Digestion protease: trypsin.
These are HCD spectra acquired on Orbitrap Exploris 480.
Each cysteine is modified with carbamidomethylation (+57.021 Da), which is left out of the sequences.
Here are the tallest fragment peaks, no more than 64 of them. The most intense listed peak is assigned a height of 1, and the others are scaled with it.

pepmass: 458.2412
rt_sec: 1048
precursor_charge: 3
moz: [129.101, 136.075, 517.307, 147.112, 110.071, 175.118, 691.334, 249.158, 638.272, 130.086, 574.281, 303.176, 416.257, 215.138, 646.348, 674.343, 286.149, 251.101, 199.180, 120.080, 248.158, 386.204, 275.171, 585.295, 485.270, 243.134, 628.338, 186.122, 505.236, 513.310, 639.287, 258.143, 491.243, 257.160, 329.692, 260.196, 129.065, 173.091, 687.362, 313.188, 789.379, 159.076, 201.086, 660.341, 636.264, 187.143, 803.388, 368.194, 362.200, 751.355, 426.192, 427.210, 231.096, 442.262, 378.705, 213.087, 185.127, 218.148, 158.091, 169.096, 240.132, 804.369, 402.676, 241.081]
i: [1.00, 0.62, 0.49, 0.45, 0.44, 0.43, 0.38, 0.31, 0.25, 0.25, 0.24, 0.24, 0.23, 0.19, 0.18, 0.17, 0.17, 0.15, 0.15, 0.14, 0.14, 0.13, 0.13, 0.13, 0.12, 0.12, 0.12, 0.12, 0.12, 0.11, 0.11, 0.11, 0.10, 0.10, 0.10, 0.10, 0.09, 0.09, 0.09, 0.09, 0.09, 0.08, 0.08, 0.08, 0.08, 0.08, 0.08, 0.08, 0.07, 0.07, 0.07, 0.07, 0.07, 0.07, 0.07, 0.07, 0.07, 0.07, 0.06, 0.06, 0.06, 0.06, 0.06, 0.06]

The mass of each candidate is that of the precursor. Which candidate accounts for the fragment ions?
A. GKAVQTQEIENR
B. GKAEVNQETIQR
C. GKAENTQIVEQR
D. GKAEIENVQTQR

Option: B; peptide: GKAEVNQETIQR. Ion types: b and y; matched: 4 for A, 9 for B, 5 for C and 6 for D.

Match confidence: 99%
Peak labels: 517.307 y4; 175.118 y1; 303.176 y2; 416.257 y3; 646.348 y5; 286.149 y2-NH3; 120.080 b3-H2O++; 386.204 b4; 585.295 y10-H2O++; 485.270 b5; 628.338 y5-H2O; 186.122 b2; 257.160 b3; 368.194 b4-H2O; 378.705 y6-H2O++; 158.091 y1-NH3; 169.096 b2-NH3; 240.132 b3-NH3